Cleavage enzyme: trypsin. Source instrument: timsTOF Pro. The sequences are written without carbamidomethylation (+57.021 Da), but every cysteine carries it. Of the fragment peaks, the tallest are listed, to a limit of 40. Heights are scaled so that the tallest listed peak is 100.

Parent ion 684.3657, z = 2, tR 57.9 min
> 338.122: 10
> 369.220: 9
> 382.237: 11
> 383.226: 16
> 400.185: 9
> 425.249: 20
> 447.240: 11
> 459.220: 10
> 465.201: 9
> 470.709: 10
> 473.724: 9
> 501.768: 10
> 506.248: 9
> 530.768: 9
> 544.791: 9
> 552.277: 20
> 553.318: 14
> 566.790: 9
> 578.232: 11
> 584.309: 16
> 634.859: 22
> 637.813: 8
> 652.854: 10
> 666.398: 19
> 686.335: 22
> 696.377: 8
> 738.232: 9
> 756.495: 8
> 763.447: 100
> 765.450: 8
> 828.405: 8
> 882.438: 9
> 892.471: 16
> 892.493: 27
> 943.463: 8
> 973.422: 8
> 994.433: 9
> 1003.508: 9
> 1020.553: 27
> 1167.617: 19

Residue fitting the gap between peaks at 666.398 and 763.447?
Observed 97.049, residue mass 97.053, matched to proline (P).

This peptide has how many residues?
Its length is 11 residues.

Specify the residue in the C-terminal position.
Arginine, i.e. R.

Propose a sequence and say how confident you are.
TVFQEPIQLHR (99%)

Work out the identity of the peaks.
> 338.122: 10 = ?
> 369.220: 9 = ?
> 382.237: 11 = y(6)^2+
> 383.226: 16 = ?
> 400.185: 9 = ?
> 425.249: 20 = ?
> 447.240: 11 = ?
> 459.220: 10 = b(4)-NH3
> 465.201: 9 = ?
> 470.709: 10 = ?
> 473.724: 9 = ?
> 501.768: 10 = y(8)-H2O^2+
> 506.248: 9 = ?
> 530.768: 9 = ?
> 544.791: 9 = ?
> 552.277: 20 = ?
> 553.318: 14 = y(4)
> 566.790: 9 = ?
> 578.232: 11 = ?
> 584.309: 16 = y(9)^2+
> 634.859: 22 = ?
> 637.813: 8 = ?
> 652.854: 10 = ?
> 666.398: 19 = y(5)
> 686.335: 22 = ?
> 696.377: 8 = ?
> 738.232: 9 = ?
> 756.495: 8 = ?
> 763.447: 100 = y(6)
> 765.450: 8 = ?
> 828.405: 8 = ?
> 882.438: 9 = ?
> 892.471: 16 = ?
> 892.493: 27 = y(7)
> 943.463: 8 = b(8)
> 973.422: 8 = ?
> 994.433: 9 = ?
> 1003.508: 9 = y(8)-NH3
> 1020.553: 27 = y(8)
> 1167.617: 19 = y(9)